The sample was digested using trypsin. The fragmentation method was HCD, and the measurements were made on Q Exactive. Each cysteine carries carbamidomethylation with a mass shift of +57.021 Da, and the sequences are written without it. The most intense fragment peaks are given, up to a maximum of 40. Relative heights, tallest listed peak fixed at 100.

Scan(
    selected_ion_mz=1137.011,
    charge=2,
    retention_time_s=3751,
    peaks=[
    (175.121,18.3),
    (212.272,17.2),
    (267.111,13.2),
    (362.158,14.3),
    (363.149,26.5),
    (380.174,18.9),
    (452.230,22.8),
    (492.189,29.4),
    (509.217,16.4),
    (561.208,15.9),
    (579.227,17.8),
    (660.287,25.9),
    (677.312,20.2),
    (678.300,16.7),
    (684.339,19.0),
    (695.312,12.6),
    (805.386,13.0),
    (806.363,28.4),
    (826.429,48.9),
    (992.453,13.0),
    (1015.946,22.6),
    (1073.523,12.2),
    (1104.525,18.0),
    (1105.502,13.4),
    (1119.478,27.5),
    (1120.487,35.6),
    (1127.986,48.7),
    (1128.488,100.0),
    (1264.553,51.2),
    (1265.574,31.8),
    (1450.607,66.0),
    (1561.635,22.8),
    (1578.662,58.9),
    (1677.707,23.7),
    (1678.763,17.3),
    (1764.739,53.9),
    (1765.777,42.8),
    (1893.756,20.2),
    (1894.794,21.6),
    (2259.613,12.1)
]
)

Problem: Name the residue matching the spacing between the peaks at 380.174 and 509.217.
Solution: The separation is 129.043, consistent with glutamate (E) at residue mass 129.043.

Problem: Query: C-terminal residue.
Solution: It is arginine (R).

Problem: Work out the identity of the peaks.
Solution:
* 175.121 = y1 +R
* 452.230 = y3 +NY
* 826.429 = y6 +NFI
* 1104.525 = y8 +YD
* 1264.553 = y9 +C
* 1450.607 = y10 +W
* 1578.662 = y11 +Q
* 1015.946 = y15²⁺
* 380.174 = b3 +QNH
* 509.217 = b4 +E
* 695.312 = b6 +SV
* 1561.635 = b12
* 362.158 = b3-H2O
* 363.149 = b3-NH3
* 492.189 = b4-NH3
* 579.227 = b5-NH3
* 677.312 = b6-H2O
* 678.300 = b6-NH3
* 806.363 = b7-NH3
* 1127.986 = precursor-H2O²⁺
* 1128.488 = precursor-NH3²⁺
* 267.111 = internal HE

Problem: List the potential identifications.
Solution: QNHESVQWCYDNFINYR
Assignment confidence: 99%
Next best: none close

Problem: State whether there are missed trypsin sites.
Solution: No.